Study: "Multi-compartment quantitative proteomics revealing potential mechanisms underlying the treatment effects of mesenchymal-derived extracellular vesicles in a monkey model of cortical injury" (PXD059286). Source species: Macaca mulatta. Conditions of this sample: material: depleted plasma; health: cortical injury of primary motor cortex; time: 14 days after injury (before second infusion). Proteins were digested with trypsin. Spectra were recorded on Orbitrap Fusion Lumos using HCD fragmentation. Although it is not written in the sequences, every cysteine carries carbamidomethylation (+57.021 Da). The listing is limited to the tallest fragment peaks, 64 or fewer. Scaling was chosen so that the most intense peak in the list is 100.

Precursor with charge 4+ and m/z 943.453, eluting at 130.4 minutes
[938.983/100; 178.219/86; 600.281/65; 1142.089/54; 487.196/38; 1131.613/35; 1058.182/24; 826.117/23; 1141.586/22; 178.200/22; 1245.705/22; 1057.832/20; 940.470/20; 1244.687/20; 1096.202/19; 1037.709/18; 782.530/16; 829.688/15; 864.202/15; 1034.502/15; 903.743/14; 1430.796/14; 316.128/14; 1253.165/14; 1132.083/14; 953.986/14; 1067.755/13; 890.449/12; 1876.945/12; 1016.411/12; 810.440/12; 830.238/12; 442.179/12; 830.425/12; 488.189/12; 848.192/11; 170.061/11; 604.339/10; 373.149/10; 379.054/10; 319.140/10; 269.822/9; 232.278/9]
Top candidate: [Gln->pyro-Glu]-QGFGNIATNTDGKNYCGLPGEYWLGNDKISQLTR
Probability: 90%
Modified residues: cyclisation to pyroglutamate on the N-terminus; Elemental formula: C165H248N46O54S; Calculated monoisotopic mass: 3769.7795 Da; Matched intensity: 39%; Backbone bonds with an ion: 10 of 33; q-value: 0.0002; Precursor neutral mass: 3769.783 Da; Stretches of unproven order: Q1-F3, A7-L18, G20-Y22, G25-I29, S30-R34
Assigned peaks: b3 316.128; internal FGN 319.140; b4 373.149; b5 487.196; b6 600.281; y5 604.339; y15^2 890.449; y16^2 938.983; y28^3 1057.832; y10 1131.613; y11 1244.687; y12 1430.796; y16 1876.945